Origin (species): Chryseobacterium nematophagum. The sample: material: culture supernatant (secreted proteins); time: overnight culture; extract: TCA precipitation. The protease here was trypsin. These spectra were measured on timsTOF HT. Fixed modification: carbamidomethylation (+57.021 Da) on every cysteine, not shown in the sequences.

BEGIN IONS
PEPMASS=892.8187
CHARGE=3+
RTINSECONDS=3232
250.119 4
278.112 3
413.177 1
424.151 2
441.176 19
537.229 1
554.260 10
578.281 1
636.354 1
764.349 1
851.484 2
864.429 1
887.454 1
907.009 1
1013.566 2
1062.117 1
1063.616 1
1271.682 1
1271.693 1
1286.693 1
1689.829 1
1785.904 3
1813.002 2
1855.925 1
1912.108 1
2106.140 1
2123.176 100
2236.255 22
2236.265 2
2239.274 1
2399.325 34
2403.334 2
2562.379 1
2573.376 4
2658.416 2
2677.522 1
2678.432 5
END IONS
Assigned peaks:
1271.682 → y(11)
636.354 → y(11)²⁺
1813.002 → y(16)
907.009 → y(16)²⁺
1912.108 → y(17)
1013.566 → y(18)²⁺
2123.176 → y(19)
2236.255 → y(20)
2399.325 → y(21)
2562.379 → y(22)
278.112 → b(2)
441.176 → b(3)
554.260 → b(4)
864.429 → b(7)
2106.140 → y(19)-NH3
424.151 → b(3)-NH3
537.229 → b(4)-NH3
250.119 → a(2)
413.177 → a(3)
Putative IDs:
1. NYYIPNVIQTAKPDEIVLITSER - 0.90
Molecular formula: C121H194N30O38
Calculated mass: 2675.4170 Da
Precursor error: +6.4 ppm
Matched intensity: 86%
Cleavages seen: 8 of 22
Precursor neutral mass: 2675.434 Da